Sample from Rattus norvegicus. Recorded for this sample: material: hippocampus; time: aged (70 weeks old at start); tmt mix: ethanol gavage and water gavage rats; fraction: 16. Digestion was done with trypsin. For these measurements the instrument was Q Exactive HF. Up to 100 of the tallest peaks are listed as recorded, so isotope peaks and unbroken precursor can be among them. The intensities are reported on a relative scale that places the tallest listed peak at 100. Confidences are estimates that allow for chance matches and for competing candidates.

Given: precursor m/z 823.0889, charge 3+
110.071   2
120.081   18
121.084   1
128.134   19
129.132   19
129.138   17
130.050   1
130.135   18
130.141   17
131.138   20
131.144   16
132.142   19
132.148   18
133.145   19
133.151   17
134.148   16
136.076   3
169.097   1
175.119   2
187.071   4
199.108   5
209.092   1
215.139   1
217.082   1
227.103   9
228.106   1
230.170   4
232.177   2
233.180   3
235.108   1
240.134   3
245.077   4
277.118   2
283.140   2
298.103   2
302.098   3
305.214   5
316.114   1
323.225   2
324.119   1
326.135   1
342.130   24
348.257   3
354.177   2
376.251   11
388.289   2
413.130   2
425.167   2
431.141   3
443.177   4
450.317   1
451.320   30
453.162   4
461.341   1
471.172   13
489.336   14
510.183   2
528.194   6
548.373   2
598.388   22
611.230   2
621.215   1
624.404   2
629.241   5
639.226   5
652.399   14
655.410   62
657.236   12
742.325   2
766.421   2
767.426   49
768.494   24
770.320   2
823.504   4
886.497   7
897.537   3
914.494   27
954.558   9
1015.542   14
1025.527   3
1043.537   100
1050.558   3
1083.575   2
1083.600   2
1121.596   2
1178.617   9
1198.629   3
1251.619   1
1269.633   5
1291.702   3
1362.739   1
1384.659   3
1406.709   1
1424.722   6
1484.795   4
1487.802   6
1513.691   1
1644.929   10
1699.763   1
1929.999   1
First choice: [TMTpro]-ALYDFEPEN[Deamidated]EGELGFK[TMTpro]
Confidence in the match: 99%
Modifications: a TMTpro tag on the N-terminus, deamidation on N9 and a TMTpro tag on K16 | Theoretical neutral mass: 2466.2452 Da | Precursor mass error: -0.1 ppm | Cleavages seen: 14 of 15 | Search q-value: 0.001 | From protein: Endophilin-A1 (Sh3gl2, O35179) | Residues: 297-312 | Taxon: Rattus norvegicus | Precursor neutral mass: 2466.245 Da | Stretches of unproven order: P7-E8
Ions assigned: 1043.537 b(6), 655.410 y(3), 767.426 b(4), 451.320 y(1), 914.494 b(5), 342.130 PEN[Deamidated] internal, 768.494 y(4), 598.388 y(2), 131.138 reporter, 129.132 reporter, 132.142 reporter, 133.145 reporter, 128.134 reporter, 130.135 reporter, 132.148 reporter, 120.081 Imm-F, 130.141 reporter, 129.138 reporter, 133.151 reporter, 134.148 reporter, 131.144 reporter, 489.336 b(2), 652.399 b(3), 1015.542 a(6), 471.172 EPEN[Deamidated] internal, 657.236 PEN[Deamidated]EGE internal, 376.251 b(1), 227.103 EP internal, 954.558 y(6), 886.497 a(5), 528.194 PEN[Deamidated]EG internal, 1424.722 y(10), 1269.633 b(8), 305.214 intact tag, 199.108 EP-CO internal, 245.077 EN[Deamidated] internal, 187.071 EG internal, 302.098 N[Deamidated]EG internal, 136.076 Imm-Y, 1384.659 b(9), 1025.527 b(6)-H2O, 897.537 y(5), 348.257 a(1), 431.141 EN[Deamidated]EG internal, 1198.629 y(8), 1083.600 y(7), 624.404 a(3), 298.103 EGE-H2O internal, 277.118 FE internal, 1406.709 y(10)-H2O, 217.082 EN[Deamidated]-CO internal, 121.084 Imm-F iso1, 461.341 a(2), 1699.763 b(12), 324.119 PEN[Deamidated]-H2O internal, 209.092 EP-H2O internal, 1513.691 b(10), 1251.619 b(8)-H2O, 316.114 EGE internal, 228.106 EP internal iso1